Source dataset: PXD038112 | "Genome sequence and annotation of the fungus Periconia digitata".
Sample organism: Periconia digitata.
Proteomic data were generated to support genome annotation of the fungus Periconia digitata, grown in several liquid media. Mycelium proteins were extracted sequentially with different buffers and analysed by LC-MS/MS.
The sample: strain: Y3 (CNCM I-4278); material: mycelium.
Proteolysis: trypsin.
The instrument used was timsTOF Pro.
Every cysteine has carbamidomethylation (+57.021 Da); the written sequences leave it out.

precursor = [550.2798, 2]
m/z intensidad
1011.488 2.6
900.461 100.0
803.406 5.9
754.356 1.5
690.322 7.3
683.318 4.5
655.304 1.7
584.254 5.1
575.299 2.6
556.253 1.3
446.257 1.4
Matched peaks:
446.257,y4
575.299,y5
584.254,int PLDEE
683.318,int PLDEEV
690.322,y6
803.406,y7
900.461,y8
1011.488,y9-NH3
Leading candidate: AQPLDEEVAK (99%)
Modifications: none | Elemental formula: C47H78N12O18 | Monoisotopic mass: 1098.5557 Da | Mass error: -9.7 ppm | Intensity explained: 97% | Cleavages seen: 5 of 9 | Residues whose order the peaks leave open: A1-Q2, E7-K10